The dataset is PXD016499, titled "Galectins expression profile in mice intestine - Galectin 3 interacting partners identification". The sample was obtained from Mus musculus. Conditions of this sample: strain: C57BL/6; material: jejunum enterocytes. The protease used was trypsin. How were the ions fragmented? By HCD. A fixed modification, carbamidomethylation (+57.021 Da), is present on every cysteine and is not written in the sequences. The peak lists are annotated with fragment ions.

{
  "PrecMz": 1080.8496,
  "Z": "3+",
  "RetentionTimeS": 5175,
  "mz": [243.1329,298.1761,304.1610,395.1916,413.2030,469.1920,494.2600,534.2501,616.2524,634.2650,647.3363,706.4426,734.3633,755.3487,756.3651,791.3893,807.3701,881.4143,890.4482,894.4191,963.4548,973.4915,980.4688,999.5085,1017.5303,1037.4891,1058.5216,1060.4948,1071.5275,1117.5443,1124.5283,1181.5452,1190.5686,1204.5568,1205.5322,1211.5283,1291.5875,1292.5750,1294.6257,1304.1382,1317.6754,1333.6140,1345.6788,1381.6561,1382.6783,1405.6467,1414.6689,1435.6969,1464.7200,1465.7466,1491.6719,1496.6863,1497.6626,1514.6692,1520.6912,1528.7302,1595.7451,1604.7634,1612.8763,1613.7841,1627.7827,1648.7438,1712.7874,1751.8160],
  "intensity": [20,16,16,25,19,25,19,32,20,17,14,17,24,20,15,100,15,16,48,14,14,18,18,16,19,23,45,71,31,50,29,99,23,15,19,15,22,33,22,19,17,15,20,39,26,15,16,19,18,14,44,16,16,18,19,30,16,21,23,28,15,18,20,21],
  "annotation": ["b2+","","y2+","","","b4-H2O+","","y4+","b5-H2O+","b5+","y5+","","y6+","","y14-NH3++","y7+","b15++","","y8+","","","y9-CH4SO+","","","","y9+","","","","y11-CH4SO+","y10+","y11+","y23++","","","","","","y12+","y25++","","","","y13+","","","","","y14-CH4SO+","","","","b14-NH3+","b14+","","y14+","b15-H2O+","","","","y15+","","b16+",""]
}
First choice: EIEDFVQSSGEHGVVVFSLGSM(+15.99)VGSITEER, probability 99%
Modifications: oxidation on M22; Formula: C139H218N36O51S; Precursor mass error: -0.7 ppm; Share of listed intensity explained: 50%; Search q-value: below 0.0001; Measured neutral mass: 3239.527 Da